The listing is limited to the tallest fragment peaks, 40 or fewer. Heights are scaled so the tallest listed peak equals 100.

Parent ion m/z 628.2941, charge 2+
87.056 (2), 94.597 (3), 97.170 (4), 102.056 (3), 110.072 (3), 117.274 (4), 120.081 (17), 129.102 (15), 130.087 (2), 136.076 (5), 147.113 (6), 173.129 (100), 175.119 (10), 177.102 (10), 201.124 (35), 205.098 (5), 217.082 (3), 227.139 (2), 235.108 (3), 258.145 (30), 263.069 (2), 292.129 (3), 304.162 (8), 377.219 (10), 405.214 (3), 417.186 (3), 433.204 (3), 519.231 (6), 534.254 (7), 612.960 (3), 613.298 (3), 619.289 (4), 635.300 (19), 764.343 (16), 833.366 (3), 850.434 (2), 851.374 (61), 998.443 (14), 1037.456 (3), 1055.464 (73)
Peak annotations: 175.119 = y1 +R | 304.162 = y2 +E | 433.204 = y3 +E | 534.254 = y4 +T | 635.300 = y5 +T | 764.343 = y6 +E | 851.374 = y7 +S | 998.443 = y8 +F | 1055.464 = y9 +G | 201.124 = b2 +SL | 258.145 = b3 +G | 405.214 = b4 +F | 833.366 = y7-H2O | 417.186 = y7-H2O^2 | 1037.456 = y9-H2O | 519.231 = y9-H2O^2 | 173.129 = a2 | 377.219 = a4 | 619.289 = prec-H2O^2 | 177.102 = internal GF-CO | 205.098 = internal GF | 217.082 = internal SE | 235.108 = internal FS | 292.129 = internal GFS | 102.056 = imm(E) | 120.081 = imm(F)
Rank 1: SLGFSETTEER (near certain, 99%)
Theoretical neutral mass: 1254.5728 Da | Error: +0.7 ppm | Explained intensity: 89% | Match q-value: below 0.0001 | Source protein: Exocyst complex component 4 (Sec8, Q9VNH6) | Location: 32-42 | Taxon: Drosophila melanogaster | Observed mass: 1254.574 Da

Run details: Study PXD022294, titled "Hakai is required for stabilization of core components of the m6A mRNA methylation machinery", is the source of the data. The sample was prepared from Drosophila melanogaster. Sample details: strain: S2R+; material: cells; genotype: control knockdown (lacZ dsRNA). The digest was prepared with trypsin. The mass spectrometer used was Q Exactive Plus, with HCD as the fragmentation method.